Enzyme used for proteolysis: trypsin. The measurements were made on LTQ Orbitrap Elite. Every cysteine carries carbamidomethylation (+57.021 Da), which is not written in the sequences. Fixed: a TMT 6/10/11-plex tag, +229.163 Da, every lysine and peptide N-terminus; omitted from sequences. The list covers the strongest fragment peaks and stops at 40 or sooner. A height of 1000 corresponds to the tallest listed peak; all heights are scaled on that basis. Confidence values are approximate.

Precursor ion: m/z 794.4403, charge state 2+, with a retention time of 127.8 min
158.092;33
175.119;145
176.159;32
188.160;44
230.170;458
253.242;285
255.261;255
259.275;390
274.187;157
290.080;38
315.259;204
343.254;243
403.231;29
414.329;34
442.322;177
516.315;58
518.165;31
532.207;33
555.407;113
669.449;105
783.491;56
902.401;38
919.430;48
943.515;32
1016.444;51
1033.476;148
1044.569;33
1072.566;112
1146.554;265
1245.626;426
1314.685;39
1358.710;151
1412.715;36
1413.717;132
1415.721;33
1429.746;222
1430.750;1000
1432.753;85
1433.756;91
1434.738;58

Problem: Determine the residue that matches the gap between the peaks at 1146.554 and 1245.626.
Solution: Observed difference: 99.072. Matching residue: valine (V). Residue mass: 99.068.

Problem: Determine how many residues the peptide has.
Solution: 11 amino acid residues.

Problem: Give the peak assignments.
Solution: 175.119 is y1 | 274.187 is y2 | 403.231 is y3 | 516.315 is y4 | 919.430 is y7 | 1033.476 is y8 | 1146.554 is y9 | 1245.626 is y10 | 343.254 is b1 | 442.322 is b2 | 555.407 is b3 | 669.449 is b4 | 783.491 is b5 | 943.515 is b6 | 1072.566 is b7 | 1314.685 is b9 | 158.092 is y1-NH3 | 902.401 is y7-NH3 | 1016.444 is y8-NH3 | 315.259 is a1 | 414.329 is a2 | 1044.569 is a7 | 290.080 is int. CE | 518.165 is int. NNCE | 532.207 is int. CELE | 230.170 is tag ion

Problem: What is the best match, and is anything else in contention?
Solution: IVINNCELEVR (confidence 99%)

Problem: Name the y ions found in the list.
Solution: y1, y2, y3, y4, y7, y8, y9 and y10.

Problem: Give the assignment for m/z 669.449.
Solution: Assignment for m/z 669.449: b4, i.e. the first 4 residues (IVIN), charge 1+.